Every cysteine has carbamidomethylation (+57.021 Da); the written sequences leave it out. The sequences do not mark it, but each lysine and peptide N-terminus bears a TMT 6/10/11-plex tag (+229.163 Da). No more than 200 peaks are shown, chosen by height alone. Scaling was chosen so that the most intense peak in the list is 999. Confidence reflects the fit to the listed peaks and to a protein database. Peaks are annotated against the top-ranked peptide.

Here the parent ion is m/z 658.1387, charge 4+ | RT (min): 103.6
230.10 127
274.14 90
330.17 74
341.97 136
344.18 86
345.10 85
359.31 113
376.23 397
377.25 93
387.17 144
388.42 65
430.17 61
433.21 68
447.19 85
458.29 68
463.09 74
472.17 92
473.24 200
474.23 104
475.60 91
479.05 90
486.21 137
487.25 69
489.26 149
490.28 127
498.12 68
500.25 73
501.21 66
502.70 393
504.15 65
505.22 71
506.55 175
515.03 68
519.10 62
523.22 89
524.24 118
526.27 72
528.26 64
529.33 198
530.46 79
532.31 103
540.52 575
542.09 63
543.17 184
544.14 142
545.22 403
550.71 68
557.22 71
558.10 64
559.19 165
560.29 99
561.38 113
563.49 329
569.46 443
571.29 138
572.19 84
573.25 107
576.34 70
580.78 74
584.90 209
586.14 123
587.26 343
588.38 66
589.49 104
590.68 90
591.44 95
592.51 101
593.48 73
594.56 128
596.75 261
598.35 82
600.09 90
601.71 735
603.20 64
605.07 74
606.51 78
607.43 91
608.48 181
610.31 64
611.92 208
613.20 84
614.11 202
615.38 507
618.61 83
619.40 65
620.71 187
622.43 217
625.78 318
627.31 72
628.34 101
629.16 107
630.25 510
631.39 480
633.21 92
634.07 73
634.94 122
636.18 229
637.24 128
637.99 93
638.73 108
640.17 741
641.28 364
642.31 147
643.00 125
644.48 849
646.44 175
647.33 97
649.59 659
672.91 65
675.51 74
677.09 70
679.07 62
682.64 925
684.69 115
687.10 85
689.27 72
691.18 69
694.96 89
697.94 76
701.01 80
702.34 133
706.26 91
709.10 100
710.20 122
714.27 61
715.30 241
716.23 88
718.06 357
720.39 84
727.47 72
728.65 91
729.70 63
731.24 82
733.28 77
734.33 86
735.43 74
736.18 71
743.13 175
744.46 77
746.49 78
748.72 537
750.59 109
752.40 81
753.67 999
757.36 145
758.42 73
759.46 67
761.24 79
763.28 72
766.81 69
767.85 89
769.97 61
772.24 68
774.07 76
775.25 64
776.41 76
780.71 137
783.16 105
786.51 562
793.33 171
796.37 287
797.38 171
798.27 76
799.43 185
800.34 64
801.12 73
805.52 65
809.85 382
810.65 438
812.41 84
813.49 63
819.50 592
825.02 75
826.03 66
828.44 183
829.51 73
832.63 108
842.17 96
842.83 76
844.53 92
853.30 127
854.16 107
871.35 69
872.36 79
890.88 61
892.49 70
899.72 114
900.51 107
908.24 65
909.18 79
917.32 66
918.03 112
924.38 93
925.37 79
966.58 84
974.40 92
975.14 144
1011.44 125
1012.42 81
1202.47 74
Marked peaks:
274.14 → y2
387.17 → y3
486.21 → y4
540.52 → b5^2
587.26 → b1
588.38 → b1 isotope
598.35 → y11^2
718.06 → b8^2
734.33 → b2
753.67 → b9^2
796.37 → y7
797.38 → y7 isotope
809.85 → b10^2
924.38 → y8
974.40 → b13^2
1011.44 → y9
1012.42 → y9 isotope
ID: KFESEILEAISQNPVVIVR (confidence 99%)
PTMs: only the fixed ones
Calculated monoisotopic mass: 2628.5256 Da
Share of listed intensity explained: 13%
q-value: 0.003
Observed mass: 2628.526 Da
Residues the ladder does not order: E3-E5, I6-E8, P14-V15, V18-R19

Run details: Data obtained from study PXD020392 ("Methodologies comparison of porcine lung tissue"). The sample originates from Sus scrofa domesticus. Proteins were digested with trypsin. The instrument in this experiment was Orbitrap Fusion Lumos; ions were fragmented by CID. Expect fragment mass errors of up to 0.5 m/z.